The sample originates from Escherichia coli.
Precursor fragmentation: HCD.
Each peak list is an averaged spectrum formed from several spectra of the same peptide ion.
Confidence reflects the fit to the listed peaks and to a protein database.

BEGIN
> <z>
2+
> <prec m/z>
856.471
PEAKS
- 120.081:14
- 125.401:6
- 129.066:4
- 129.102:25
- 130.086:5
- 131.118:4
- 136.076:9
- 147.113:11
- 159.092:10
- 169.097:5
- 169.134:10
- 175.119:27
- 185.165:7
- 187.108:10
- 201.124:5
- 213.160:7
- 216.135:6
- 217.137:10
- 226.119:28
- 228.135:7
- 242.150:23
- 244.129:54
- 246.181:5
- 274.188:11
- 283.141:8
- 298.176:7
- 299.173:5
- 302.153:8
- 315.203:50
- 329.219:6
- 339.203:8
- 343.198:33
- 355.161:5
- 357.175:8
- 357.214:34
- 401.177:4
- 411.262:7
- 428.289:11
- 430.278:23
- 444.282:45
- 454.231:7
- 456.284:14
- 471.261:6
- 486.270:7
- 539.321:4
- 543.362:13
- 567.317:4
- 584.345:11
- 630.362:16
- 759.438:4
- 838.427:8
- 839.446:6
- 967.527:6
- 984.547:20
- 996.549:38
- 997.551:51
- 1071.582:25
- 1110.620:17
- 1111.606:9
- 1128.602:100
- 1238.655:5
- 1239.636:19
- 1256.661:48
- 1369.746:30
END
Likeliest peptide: VSGVLQGSQPSEIGVVR [almost certain, 99%]
PTMs: none
Monoisotopic mass: 1710.9264 Da
Share of listed intensity explained: 62%
Interpreted peaks: y1 +R (175.12), y2 +V (274.19), y4 +GV (430.28), y5 +I (543.36), y7 +SE (759.44), y9 +QP (984.55), y10 +S (1071.58), y11 +G (1128.60), y12 +Q (1256.66), y13 +L (1369.75), b2 +VS (187.11), b3 +G (244.13), b4 +V (343.20), b5 +L (456.28), b6 +Q (584.35), y9-NH3 (967.53), y12-H2O (1238.66), y12-NH3 (1239.64), b2-H2O (169.10), b3-H2O (226.12), b6-NH3 (567.32), a3 (216.14), a4 (315.20), a5 (428.29), internal VL-CO (185.17), internal VL (213.16), internal LQ (242.15), internal LQG (299.17), internal SGVL (357.21), internal QGSQ (401.18)